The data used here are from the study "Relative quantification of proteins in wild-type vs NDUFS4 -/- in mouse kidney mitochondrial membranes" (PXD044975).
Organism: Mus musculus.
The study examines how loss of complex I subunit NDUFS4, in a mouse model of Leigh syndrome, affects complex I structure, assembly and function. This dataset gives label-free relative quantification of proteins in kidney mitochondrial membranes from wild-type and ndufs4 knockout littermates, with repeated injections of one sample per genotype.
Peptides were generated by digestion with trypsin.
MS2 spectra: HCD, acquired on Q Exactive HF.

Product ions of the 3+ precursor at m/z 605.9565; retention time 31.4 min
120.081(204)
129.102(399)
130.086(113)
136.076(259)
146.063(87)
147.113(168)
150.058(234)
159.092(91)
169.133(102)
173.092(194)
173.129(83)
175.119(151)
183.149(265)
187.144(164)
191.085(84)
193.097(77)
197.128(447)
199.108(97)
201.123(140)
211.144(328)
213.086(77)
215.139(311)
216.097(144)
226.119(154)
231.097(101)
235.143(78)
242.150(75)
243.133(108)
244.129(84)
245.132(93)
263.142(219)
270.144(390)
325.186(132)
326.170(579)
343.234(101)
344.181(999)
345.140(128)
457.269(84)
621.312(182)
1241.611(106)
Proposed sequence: MSQEVPEDWDKQPVK
Confidence in the match: low
Neutral mass: 1814.848 Da
Ions assigned:
129.102	y1-H2O
621.312	y10++
147.113	y1
130.086	y1-NH3
1241.611	y10
343.234	y3
159.092	imm(W)
191.085	a2